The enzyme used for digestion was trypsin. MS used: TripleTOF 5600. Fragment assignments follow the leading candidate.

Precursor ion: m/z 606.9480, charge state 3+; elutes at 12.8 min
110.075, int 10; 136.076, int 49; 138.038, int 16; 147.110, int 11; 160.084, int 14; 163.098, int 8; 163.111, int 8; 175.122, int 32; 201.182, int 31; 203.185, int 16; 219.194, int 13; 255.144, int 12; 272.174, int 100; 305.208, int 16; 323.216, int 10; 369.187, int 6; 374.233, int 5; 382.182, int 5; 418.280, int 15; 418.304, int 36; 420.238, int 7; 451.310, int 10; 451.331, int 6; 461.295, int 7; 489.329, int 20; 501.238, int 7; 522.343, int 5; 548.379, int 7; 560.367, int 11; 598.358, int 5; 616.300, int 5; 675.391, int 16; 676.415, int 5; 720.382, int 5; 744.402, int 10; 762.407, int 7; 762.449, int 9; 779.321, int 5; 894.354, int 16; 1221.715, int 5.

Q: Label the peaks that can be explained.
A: 136.076 [immonium Y], 175.122 [y1], 255.144 [y2-NH3], 272.174 [y2], 305.208 [intact tag], 369.187 [y3-H2O], 418.304 [b1], 489.329 [b2], 501.238 [y4], 560.367 [b3], 675.391 [b4], 744.402 [b5-H2O], 779.321 [y6], 894.354 [y7]

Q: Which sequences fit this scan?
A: [iTRAQ8plex]-IAADSYDYDNDPR - 0.99

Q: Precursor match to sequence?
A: The mass error is -8.4 ppm, as the calculated m/z is 606.9531.